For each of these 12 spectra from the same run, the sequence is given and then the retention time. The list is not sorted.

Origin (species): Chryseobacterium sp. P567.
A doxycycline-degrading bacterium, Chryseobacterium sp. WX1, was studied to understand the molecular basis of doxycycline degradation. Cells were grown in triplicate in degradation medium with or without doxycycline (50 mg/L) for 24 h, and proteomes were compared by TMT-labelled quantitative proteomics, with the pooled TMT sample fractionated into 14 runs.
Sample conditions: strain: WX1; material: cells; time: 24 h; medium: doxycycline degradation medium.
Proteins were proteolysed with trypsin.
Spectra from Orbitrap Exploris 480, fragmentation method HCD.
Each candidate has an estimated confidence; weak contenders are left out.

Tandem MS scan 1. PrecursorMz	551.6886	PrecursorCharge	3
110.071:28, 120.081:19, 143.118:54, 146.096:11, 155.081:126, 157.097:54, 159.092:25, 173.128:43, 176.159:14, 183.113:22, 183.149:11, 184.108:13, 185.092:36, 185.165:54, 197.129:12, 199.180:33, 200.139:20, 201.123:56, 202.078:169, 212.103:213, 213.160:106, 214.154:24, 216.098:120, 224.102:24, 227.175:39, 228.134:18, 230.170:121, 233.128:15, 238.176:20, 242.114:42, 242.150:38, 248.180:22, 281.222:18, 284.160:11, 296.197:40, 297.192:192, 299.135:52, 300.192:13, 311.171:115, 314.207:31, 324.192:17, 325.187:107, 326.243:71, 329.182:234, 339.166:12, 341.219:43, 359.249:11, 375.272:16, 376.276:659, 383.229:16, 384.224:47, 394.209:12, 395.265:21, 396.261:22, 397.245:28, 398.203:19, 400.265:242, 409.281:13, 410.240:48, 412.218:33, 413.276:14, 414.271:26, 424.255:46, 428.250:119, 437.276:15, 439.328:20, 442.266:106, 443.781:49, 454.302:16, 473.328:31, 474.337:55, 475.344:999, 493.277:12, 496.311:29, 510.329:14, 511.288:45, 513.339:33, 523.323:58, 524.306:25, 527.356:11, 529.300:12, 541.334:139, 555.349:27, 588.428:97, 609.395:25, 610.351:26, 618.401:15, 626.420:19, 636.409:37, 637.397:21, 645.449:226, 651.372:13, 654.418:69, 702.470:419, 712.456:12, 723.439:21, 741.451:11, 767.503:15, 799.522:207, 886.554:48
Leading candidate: ISQLVLLSPGGIVK(tmt) (near certain)
Marked peaks:
376.276	y1
475.344	y2
238.176	y2²⁺
588.428	y3
645.449	y4
702.470	y5
799.522	y6
400.265	y6²⁺
886.554	y7
443.781	y7²⁺
201.123	b2
329.182	b3
442.266	b4
541.334	b5
654.418	b6
767.503	b7
359.249	y1-NH3
183.113	b2-H2O
311.171	b3-H2O
424.255	b4-H2O
523.323	b5-H2O
524.306	b5-NH3
636.409	b6-H2O
637.397	b6-NH3
173.128	a2
414.271	a4
513.339	a5
626.420	a6
155.081	int PG
157.097	int SP-CO
185.092	int SP
185.165	int LV-CO
199.180	int LL-CO
212.103	int PGG
213.160	int LV
214.154	int QL-CO
216.098	int SQ
224.102	int SPG-H2O
227.175	int LL
228.134	int GGI
242.114	int SPG
242.150	int QL
296.197	int LLS-H2O
299.135	int SPGG
314.207	int LLS
325.187	int PGGI
326.243	int LVL
341.219	int QLV
413.276	int VLLS
428.250	int SQLV
439.328	int LVLL
454.302	int QLVL
230.170	whole tag
Recorded at 39.2 min

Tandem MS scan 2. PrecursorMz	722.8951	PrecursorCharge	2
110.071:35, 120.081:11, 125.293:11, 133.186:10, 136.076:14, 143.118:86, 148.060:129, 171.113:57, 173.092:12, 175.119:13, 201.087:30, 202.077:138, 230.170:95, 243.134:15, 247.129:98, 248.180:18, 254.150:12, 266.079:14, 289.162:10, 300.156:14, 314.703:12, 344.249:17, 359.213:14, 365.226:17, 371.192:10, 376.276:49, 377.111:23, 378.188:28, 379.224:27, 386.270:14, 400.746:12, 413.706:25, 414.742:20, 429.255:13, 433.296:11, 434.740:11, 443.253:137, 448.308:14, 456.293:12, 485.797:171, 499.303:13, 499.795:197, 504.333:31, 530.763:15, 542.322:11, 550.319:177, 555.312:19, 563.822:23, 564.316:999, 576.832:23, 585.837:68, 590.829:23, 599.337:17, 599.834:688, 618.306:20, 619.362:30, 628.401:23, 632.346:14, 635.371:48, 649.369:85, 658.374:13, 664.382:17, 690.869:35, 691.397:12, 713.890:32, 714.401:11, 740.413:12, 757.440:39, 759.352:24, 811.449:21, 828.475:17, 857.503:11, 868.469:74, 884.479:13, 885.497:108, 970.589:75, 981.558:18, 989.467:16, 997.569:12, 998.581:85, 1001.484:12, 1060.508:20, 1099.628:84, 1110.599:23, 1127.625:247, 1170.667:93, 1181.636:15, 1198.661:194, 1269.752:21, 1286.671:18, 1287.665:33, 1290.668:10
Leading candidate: (tmt)-RIEEAGLEAVE (near certain)
Marked peaks:
148.060	y1
247.129	y2
386.270	b1
628.401	b3
757.440	b4
828.475	b5
414.742	b5²⁺
885.497	b6
443.253	b6²⁺
998.581	b7
499.795	b7²⁺
1127.625	b8
564.316	b8²⁺
1198.661	b9
599.834	b9²⁺
649.369	b10²⁺
300.156	y3-H2O
740.413	b4-NH3
811.449	b5-NH3
868.469	b6-NH3
434.740	b6-NH3²⁺
981.558	b7-NH3
1110.599	b8-NH3
555.312	b8-H2O²⁺
1181.636	b9-NH3
590.829	b9-H2O²⁺
857.503	a6
970.589	a7
1099.628	a8
1170.667	a9
713.890	prec-H2O²⁺
143.118	int GL-CO
171.113	int GL
173.092	int EA-CO
201.087	int EA
243.134	int IE
371.192	int EAGL
230.170	whole tag
Recorded at 25.9 min

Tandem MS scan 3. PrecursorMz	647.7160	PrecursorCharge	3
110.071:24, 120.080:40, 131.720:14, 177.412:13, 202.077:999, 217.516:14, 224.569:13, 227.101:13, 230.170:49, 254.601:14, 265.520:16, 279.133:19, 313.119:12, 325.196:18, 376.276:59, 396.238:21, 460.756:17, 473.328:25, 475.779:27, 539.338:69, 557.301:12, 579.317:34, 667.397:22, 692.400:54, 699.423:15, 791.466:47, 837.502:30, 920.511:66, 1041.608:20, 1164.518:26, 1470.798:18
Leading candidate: (tmt)-MFAIVEIAGLQYK(tmt) (near certain)
Marked peaks:
376.276	y1
539.338	y2
667.397	y3
837.502	y5
579.317	b3
692.400	b4
791.466	b5
920.511	b6
120.080	imm F
230.170	whole tag
Recorded at 43.9 min

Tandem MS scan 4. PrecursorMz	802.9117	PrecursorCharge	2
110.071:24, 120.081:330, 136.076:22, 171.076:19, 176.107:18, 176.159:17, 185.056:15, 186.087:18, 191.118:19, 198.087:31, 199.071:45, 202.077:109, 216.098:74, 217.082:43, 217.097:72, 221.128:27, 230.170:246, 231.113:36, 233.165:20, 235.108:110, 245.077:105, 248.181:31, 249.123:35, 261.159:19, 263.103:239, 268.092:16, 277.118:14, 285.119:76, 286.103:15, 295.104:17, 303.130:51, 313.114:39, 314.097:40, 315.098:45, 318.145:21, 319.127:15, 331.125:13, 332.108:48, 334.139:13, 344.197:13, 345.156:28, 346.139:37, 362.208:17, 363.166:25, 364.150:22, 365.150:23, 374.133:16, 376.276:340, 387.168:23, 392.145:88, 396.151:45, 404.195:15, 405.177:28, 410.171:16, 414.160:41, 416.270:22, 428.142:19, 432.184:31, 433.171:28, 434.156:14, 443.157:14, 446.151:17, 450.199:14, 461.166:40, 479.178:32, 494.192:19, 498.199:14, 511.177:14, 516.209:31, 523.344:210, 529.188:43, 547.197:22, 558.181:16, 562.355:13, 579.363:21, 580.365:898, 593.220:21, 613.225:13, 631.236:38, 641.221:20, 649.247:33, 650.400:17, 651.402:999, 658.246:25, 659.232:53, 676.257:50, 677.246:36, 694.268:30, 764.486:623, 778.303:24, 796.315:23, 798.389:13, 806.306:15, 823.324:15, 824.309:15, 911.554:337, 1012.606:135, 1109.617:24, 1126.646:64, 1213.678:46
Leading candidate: FDESNTFLAGFK(tmt) (near certain)
Marked peaks:
376.276	y1
523.344	y2
580.365	y3
651.402	y4
764.486	y5
911.554	y6
1012.606	y7
1126.646	y8
1213.678	y9
263.103	b2
392.145	b3
479.178	b4
593.220	b5
694.268	b6
562.355	y3-H2O
1109.617	y8-NH3
374.133	b3-H2O
461.166	b4-H2O
676.257	b6-H2O
677.246	b6-NH3
823.324	b7-H2O
824.309	b7-NH3
235.108	a2
364.150	a3
198.087	int NT-H2O
199.071	int ES-H2O
216.098	int NT
217.082	int ES
221.128	int TF-CO
231.113	int TF-H2O
233.165	int FL-CO
245.077	int DE
249.123	int TF
261.159	int FL
285.119	int SNT-H2O
303.130	int SNT
313.114	int ESN-H2O
314.097	int DES-H2O
331.125	int ESN
332.108	int DES
344.197	int TFL-H2O
345.156	int NTF-H2O
362.208	int TFL
363.166	int NTF
446.151	int DESN
450.199	int SNTF
120.081	imm F
230.170	whole tag
Recorded at 36.9 min

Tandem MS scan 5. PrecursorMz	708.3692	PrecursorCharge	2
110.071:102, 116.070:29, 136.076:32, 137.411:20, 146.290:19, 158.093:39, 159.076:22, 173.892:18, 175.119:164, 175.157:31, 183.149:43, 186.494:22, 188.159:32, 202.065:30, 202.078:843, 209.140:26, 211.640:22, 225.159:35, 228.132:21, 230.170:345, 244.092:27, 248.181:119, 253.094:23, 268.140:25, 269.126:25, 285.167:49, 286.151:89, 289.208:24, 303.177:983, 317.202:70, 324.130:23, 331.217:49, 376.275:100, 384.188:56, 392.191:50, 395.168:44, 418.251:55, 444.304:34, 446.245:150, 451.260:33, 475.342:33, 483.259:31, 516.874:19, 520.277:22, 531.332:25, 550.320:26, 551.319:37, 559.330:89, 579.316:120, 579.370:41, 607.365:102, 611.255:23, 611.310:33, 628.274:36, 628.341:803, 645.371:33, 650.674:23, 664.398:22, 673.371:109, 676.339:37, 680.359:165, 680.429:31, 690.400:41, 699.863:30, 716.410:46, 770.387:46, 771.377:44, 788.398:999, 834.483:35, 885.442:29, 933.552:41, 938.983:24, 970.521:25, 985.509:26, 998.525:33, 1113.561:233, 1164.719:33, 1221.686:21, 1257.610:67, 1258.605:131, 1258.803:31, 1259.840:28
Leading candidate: (tmt)-SELNDPIDQR (near certain)
Marked peaks:
175.119	y1
303.177	y2
628.341	y5
317.202	b1
446.245	b2
559.330	b3
673.371	b4
788.398	b5
1113.561	b8
158.093	y1-NH3
285.167	y2-H2O
286.151	y2-NH3
611.310	y5-NH3
770.387	b5-H2O
771.377	b5-NH3
289.208	a1
418.251	a2
531.332	a3
699.863	prec-NH3²⁺
228.132	int LN
244.092	int DQ
230.170	whole tag
Recorded at 20.2 min

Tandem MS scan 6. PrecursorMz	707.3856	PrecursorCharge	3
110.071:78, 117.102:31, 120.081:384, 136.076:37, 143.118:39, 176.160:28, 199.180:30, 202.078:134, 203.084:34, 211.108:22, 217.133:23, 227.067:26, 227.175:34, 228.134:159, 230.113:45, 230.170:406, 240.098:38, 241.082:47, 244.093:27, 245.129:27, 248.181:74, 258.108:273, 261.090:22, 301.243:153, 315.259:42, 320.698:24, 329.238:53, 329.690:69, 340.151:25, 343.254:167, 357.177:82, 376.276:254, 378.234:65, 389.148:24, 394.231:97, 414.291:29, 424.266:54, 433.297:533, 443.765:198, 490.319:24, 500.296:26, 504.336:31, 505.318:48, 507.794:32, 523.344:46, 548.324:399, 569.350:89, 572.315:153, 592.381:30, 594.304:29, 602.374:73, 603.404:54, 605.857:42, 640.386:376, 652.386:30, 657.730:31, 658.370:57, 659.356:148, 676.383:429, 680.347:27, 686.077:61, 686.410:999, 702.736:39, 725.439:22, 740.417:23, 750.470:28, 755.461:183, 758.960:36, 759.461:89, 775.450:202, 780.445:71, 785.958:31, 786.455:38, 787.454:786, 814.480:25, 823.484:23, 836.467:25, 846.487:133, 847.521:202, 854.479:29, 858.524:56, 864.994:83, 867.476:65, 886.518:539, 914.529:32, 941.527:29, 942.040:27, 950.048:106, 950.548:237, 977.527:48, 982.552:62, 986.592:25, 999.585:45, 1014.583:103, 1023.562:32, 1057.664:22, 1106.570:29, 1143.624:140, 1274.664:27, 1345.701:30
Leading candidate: (tmt)-LPEAFVQEMAVQN(deam)GK(tmt) (near certain)
Marked peaks:
376.276	y1
433.297	y2
548.324	y3
676.383	y4
775.450	y5
846.487	y6
977.527	y7
1106.570	y8
343.254	b1
569.350	b3
640.386	b4
787.454	b5
886.518	b6
1014.583	b7
1143.624	b8
1274.664	b9
1345.701	b10
658.370	y4-H2O
659.356	y4-NH3
315.259	a1
759.461	a5
858.524	a6
986.592	a7
203.084	int MA
228.134	int VQ
230.113	int QE-CO
240.098	int QE-H2O
244.093	int QN(deam)
258.108	int QE
261.090	int EM
357.177	int VQE
389.148	int QEM
120.081	imm F
230.170	whole tag
Recorded at 41.7 min

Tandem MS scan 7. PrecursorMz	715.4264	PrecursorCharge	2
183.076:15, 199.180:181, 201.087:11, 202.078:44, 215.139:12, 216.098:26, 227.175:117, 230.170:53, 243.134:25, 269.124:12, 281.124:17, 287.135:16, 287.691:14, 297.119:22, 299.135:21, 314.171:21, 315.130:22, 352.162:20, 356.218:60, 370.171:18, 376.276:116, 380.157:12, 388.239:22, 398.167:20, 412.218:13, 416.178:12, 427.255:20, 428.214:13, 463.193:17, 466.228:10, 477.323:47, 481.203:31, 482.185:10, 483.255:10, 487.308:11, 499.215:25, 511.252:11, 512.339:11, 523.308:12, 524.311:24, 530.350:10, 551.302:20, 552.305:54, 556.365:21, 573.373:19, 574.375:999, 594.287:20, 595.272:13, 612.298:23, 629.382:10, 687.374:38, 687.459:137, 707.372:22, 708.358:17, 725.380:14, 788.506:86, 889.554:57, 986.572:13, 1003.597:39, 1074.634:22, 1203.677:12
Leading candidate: LIEANTTIPTK(tmt) (near certain)
Marked peaks:
376.276	y1
477.323	y2
574.375	y3
687.459	y4
788.506	y5
889.554	y6
1003.597	y7
1074.634	y8
1203.677	y9
227.175	b2
356.218	b3
427.255	b4
556.365	y3-H2O
986.572	y7-NH3
725.380	b7-H2O
199.180	a2
183.076	int EA-H2O
201.087	int EA
215.139	int TI
216.098	int NT
243.134	int IE
269.124	int ANT-H2O
287.135	int ANT
297.119	int EAN-H2O
314.171	int IEA
315.130	int EAN
416.178	int EANT
428.214	int IEAN
230.170	whole tag
Recorded at 23.7 min

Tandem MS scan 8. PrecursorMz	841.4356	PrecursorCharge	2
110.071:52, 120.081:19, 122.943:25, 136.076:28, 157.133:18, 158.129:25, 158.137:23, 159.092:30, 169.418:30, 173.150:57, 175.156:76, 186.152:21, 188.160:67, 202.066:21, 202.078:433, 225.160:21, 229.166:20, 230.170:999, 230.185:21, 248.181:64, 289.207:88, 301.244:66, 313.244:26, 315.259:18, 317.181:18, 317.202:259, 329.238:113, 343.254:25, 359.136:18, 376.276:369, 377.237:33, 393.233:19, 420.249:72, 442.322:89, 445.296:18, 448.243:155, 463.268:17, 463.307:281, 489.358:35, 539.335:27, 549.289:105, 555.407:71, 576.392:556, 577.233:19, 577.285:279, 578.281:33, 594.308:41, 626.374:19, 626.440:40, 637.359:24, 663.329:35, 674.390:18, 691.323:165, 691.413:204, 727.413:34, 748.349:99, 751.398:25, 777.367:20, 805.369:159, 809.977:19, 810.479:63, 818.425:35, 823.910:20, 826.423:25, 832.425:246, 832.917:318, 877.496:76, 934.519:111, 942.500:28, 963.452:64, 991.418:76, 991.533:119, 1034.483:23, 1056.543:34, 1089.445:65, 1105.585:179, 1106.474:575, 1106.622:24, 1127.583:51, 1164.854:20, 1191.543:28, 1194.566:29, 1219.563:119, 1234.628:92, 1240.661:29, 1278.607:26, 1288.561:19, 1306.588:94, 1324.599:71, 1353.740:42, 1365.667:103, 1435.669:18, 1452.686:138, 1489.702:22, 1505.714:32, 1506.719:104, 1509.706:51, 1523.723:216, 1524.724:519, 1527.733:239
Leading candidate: (tmt)-SMENGGWDLSK(tmt) (near certain)
Marked peaks:
376.276	y1
463.307	y2
576.392	y3
691.413	y4
877.496	y5
934.519	y6
991.533	y7
1105.585	y8
1234.628	y9
1365.667	y10
317.202	b1
448.243	b2
577.285	b3
691.323	b4
748.349	b5
805.369	b6
1106.474	b8
1219.563	b9
1306.588	b10
445.296	y2-H2O
674.390	y4-NH3
1089.445	b8-NH3
289.207	a1
420.249	a2
549.289	a3
663.329	a4
832.425	prec-H2O²⁺
832.917	prec-NH3²⁺
359.136	int GWD
159.092	imm W
230.170	whole tag
Recorded at 30.2 min

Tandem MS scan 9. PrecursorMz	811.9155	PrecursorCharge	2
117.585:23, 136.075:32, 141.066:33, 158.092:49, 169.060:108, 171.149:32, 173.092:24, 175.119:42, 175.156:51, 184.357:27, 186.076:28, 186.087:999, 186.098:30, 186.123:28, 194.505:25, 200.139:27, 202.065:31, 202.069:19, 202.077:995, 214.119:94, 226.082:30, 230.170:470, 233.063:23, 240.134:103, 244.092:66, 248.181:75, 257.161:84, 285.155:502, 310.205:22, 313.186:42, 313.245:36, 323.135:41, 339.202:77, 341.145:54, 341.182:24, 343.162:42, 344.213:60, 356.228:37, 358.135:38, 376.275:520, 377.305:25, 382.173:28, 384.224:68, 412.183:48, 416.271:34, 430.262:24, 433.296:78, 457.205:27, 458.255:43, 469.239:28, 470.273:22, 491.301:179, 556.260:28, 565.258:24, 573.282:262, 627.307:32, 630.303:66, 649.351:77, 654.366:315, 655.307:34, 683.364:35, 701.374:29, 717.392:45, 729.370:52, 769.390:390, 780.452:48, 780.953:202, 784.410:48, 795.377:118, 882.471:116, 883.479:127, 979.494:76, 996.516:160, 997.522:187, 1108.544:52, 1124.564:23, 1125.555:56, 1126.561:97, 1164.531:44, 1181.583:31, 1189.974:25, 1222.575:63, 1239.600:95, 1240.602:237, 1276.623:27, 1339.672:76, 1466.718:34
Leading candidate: ANVVNENIDYDK(tmt) (near certain)
Marked peaks:
376.275	y1
491.301	y2
654.366	y3
769.390	y4
882.471	y5
996.516	y6
1125.555	y7
1239.600	y8
186.087	b2
285.155	b3
384.224	b4
627.307	b6
979.494	y6-NH3
1108.544	y7-NH3
1222.575	y8-NH3
169.060	b2-NH3
158.092	a2
257.161	a3
356.228	a4
186.123	int NV-CO
214.119	int NV
226.082	int NE-H2O
244.092	int NE
313.186	int NVV
343.162	int VNE
358.135	int NEN
457.205	int VNEN
136.075	imm Y
230.170	whole tag
883.479	y5+i
997.522	y6+i
Recorded at 21.5 min

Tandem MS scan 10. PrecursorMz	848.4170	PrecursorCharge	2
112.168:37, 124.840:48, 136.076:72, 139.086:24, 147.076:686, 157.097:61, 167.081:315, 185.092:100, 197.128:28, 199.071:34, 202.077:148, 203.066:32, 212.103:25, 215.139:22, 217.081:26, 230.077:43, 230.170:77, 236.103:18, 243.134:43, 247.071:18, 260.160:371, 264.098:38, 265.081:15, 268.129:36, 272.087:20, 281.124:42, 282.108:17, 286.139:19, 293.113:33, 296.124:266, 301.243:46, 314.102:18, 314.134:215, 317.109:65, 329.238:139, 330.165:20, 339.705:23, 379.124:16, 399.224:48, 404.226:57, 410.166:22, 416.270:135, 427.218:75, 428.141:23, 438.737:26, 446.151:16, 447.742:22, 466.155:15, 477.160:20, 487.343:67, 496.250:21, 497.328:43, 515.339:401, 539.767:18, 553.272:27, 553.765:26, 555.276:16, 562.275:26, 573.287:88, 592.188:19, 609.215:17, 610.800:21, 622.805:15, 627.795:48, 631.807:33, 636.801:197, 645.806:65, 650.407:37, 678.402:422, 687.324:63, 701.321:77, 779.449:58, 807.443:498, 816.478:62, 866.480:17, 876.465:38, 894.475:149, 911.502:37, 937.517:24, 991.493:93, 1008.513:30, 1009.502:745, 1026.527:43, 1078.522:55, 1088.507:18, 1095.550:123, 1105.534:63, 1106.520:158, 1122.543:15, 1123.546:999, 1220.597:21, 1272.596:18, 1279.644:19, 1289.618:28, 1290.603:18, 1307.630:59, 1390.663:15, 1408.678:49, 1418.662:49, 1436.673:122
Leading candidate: (tmt)-VSVYESDNPSEIQ (near certain)
Marked peaks:
147.076	y1
260.160	y2
573.287	y5
687.324	y6
329.238	b1
416.270	b2
515.339	b3
678.402	b4
807.443	b5
894.475	b6
1009.502	b7
1123.546	b8
1220.597	b9
1307.630	b10
1436.673	b11
243.134	y2-NH3
555.276	y5-H2O
497.328	b3-H2O
876.465	b6-H2O
991.493	b7-H2O
1105.534	b8-H2O
1106.520	b8-NH3
1289.618	b10-H2O
1290.603	b10-NH3
1418.662	b11-H2O
301.243	a1
487.343	a3
650.407	a4
779.449	a5
866.480	a6
1095.550	a8
1408.678	a11
157.097	int PS-CO
167.081	int PS-H2O
185.092	int PS
199.071	int ES-H2O
203.066	int SD
212.103	int NP
217.081	int ES
230.077	int DN
293.113	int YE
296.124	int PSE-H2O
314.134	int PSE
317.109	int SDN
330.165	int SEI
427.218	int PSEI
446.151	int ESDN
136.076	imm Y
230.170	whole tag
Recorded at 27.3 min

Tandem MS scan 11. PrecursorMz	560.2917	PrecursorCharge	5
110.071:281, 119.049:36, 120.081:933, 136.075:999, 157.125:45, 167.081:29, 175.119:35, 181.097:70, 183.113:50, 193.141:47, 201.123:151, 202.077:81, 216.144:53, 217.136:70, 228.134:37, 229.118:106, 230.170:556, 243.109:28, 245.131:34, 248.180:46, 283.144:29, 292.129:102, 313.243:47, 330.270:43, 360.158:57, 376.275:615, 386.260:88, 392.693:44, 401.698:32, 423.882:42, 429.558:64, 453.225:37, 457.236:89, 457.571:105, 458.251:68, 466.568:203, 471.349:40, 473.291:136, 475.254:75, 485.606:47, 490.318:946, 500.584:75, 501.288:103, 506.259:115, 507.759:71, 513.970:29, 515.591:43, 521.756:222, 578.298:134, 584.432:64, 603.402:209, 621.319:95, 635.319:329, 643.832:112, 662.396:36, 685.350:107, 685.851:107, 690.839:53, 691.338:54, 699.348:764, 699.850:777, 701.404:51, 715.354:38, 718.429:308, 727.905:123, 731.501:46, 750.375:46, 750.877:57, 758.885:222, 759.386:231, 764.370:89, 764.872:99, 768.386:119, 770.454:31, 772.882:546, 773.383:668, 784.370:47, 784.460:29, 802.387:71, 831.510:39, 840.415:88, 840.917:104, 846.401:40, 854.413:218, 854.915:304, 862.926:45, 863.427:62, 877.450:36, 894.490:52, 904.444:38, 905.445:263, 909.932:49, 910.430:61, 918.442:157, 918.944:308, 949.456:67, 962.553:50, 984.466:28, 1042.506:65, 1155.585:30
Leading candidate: (tmt)-NNYFHHLNQFYQMLDLNK(tmt) (near certain)
Marked peaks:
376.275	y1
490.318	y2
603.402	y3
718.429	y4
831.510	y5
962.553	y6
458.251	b2
621.319	b3
768.386	b4
905.445	b5
453.225	b5²⁺
1042.506	b6
521.756	b6²⁺
1155.585	b7
578.298	b7²⁺
635.319	b8²⁺
423.882	b8³⁺
699.348	b9²⁺
466.568	b9³⁺
772.882	b10²⁺
515.591	b10³⁺
854.413	b11²⁺
918.442	b12²⁺
473.291	y2-NH3
701.404	y4-NH3
750.375	b4-H2O
690.839	b9-NH3²⁺
764.370	b10-NH3²⁺
909.932	b12-NH3²⁺
877.450	a5
201.123	int LD-CO
217.136	int ML-CO
228.134	int LN
229.118	int LD
243.109	int NQ
245.131	int ML
292.129	int YQ
360.158	int MLD
110.071	imm H
120.081	imm F
136.075	imm Y
230.170	whole tag
691.338	b9-NH3²⁺+i
699.850	b9²⁺+i
764.872	b10-NH3²⁺+i
773.383	b10²⁺+i
854.915	b11²⁺+i
910.430	b12-NH3²⁺+i
918.944	b12²⁺+i
Recorded at 39.3 min

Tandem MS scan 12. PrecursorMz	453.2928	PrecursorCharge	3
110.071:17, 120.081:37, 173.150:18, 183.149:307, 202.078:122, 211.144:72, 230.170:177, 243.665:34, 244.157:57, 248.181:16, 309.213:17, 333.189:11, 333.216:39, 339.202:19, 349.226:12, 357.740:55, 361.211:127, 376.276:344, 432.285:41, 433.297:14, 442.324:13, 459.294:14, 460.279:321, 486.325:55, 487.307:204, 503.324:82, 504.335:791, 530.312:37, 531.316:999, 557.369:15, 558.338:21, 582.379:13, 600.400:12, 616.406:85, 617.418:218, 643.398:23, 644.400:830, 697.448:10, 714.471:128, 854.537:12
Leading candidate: (tmt)-MVALPIQK(tmt) (near certain)
Marked peaks:
376.276	y1
504.335	y2
617.418	y3
309.213	y3²⁺
714.471	y4
357.740	y4²⁺
361.211	b1
460.279	b2
531.316	b3
644.400	b4
854.537	b6
486.325	y2-H2O
487.307	y2-NH3
244.157	y2-NH3²⁺
697.448	y4-NH3
349.226	y4-NH3²⁺
333.216	a1
432.285	a2
503.324	a3
616.406	a4
183.149	int LP-CO
211.144	int LP
339.202	int PIQ
230.170	whole tag
Recorded at 35.4 min